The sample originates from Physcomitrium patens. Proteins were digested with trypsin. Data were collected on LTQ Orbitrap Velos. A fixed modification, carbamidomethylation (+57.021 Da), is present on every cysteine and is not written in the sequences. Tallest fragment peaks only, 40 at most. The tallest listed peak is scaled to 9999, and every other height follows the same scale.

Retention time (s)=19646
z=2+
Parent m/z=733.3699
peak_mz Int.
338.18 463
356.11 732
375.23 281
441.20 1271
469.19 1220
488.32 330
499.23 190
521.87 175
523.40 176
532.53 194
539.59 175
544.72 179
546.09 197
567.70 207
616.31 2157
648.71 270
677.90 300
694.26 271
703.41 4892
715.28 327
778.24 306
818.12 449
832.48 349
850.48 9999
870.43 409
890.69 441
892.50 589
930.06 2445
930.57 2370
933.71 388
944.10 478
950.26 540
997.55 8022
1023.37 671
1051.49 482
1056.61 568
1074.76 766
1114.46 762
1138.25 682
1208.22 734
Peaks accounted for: {"375.23": "y3", "488.32": "y4", "703.41": "y6", "850.48": "y7", "997.55": "y8", "356.11": "b3", "469.19": "b4", "441.20": "a4"}
Proposed sequence: [Gln->pyro-Glu]-QEDLFFSQLTVR
Assignment confidence: confident
Modifications: cyclisation to pyroglutamate on the N-terminus | Monoisotopic mass: 1464.7249 Da | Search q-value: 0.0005 | Protein's organism: Physcomitrium patens | Stretches of unproven order: Q1-D3, S7-Q8, T10-R12